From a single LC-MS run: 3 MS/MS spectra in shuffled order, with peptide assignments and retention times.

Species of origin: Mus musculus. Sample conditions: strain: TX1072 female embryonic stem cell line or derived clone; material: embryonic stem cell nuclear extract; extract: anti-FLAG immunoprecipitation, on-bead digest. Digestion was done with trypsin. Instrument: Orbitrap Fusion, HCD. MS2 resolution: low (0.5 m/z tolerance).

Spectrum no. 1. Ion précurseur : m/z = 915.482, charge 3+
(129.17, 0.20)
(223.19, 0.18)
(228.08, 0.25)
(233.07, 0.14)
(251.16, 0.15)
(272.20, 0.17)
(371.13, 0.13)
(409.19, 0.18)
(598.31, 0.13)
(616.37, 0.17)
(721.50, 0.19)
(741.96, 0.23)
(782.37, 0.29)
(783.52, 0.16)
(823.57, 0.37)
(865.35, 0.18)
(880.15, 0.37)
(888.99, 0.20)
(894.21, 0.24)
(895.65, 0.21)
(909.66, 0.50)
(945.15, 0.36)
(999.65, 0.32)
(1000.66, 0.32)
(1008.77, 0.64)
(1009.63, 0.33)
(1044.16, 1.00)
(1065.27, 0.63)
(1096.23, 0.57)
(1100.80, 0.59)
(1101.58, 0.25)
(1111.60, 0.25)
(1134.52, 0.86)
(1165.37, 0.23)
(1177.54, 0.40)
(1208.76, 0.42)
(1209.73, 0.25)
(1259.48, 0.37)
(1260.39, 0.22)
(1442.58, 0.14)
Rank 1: LNTSEALQELYTGTISQISSAKHPR (prob. 99%)
Annotated peaks:
y2 272.20
y3 409.19
y7 782.37
y8 895.65
y14(2+) 741.96
y15(2+) 823.57
y16(2+) 880.15
y18(2+) 1008.77
y19(2+) 1065.27
y20(2+) 1100.80
y21(2+) 1165.37
y22(2+) 1208.76
y23(2+) 1259.48
b2 228.08
b6 616.37
y18-18(2+) 999.65
b6-18 598.31
parent-18(3+) 909.66
y7 iso1 783.52
Eluted at 74.2 min

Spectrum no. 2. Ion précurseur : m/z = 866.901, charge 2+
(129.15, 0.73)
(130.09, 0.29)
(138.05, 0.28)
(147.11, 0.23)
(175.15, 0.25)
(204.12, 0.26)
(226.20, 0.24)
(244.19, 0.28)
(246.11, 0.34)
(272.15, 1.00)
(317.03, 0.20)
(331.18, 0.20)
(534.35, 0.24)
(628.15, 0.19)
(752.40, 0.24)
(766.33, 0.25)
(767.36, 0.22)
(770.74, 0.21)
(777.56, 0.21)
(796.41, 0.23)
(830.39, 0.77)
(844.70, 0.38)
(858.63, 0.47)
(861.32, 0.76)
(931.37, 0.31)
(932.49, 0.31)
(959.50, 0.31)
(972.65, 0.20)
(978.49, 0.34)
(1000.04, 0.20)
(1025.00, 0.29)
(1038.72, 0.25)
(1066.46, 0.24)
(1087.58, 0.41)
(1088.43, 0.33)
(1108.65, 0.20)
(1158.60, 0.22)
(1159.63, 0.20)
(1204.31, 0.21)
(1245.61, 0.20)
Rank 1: AACLESAQEPAGAWSNK (prob. 99%)
Annotated peaks:
y1 147.11
y4 534.35
y8 830.39
y9 959.50
y10 1087.58
y11 1158.60
y12 1245.61
b3 246.11
y1-18 129.15
y2-17 244.19
a4 or y3-17 331.18
y10 iso1 1088.43
y11 iso1 1159.63
Eluted at 36.1 min

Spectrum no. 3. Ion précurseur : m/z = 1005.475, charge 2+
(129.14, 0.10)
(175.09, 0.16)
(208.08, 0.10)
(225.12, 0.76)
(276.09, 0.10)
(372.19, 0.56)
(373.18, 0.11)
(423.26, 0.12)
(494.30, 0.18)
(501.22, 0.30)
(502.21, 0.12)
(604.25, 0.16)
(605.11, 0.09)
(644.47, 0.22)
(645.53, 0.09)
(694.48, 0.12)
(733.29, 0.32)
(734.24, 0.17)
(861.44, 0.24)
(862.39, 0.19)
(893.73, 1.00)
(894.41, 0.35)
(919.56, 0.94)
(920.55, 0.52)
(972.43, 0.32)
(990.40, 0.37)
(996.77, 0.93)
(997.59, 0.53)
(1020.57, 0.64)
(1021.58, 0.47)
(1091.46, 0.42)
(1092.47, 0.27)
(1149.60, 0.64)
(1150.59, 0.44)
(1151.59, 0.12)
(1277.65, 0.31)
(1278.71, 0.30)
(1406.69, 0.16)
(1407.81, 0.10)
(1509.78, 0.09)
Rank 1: SHFECEKETPQSLAFTR (prob. 99%)
Annotated peaks:
y1 175.09
y2 276.09
y3 423.26
y4 494.30
y6 694.48
y8 919.56
y9 1020.57
y10 1149.60
y11 1277.65
y12 1406.69
y13 1509.78
y15(2+) 893.73
b2 225.12
b3 372.19
b4 501.22
b5 604.25
b6 733.29
b7 861.44
b8 990.40
b9 1091.46
b2-17 208.08
b8-18 972.43
parent-18(2+) 996.77
b3 iso1 373.18
b4 iso1 502.21
b6 iso1 734.24
y8 iso1 920.55
y9 iso1 1021.58
b9 iso1 1092.47
y10 iso1 1150.59
y11 iso1 1278.71
y12 iso1 1407.81
Eluted at 29.2 min